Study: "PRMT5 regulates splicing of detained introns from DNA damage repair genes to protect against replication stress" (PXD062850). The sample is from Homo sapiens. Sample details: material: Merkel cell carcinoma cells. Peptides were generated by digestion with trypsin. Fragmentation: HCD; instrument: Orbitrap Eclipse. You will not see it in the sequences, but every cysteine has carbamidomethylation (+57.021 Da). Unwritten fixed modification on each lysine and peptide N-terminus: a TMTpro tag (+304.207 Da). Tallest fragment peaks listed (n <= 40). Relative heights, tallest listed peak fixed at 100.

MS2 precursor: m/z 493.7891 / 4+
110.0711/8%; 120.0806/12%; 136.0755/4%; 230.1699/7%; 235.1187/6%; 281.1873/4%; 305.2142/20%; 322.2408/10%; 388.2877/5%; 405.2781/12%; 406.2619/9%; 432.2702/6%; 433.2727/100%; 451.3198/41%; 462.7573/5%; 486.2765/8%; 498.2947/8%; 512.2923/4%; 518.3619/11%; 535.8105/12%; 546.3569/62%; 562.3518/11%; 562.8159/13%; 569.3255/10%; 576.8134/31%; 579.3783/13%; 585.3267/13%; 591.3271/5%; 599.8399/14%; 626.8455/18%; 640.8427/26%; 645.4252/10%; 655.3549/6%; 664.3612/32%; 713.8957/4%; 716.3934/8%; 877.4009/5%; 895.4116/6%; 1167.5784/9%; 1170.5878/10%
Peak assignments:
451.3198,y1 +K
579.3783,y2 +Q
486.2765,y5²⁺ +E[+21.9819]QI
535.8105,y6²⁺ +V
599.8399,y7²⁺ +Q
664.3612,y8²⁺ +E
713.8957,y9²⁺ +V
433.2727,b1 +Q
546.3569,b2 +L
645.4252,b3 +V
562.3518,y2-NH3
591.3271,y7-NH3²⁺
655.3549,y8-H2O²⁺
405.2781,a1
518.3619,a2
305.2142,whole tag
Possible sequences:
- QLVEQVEQIQK + a sodium ion in place of a proton (+21.982 Da) (site open) (90%)
Organism: Homo sapiens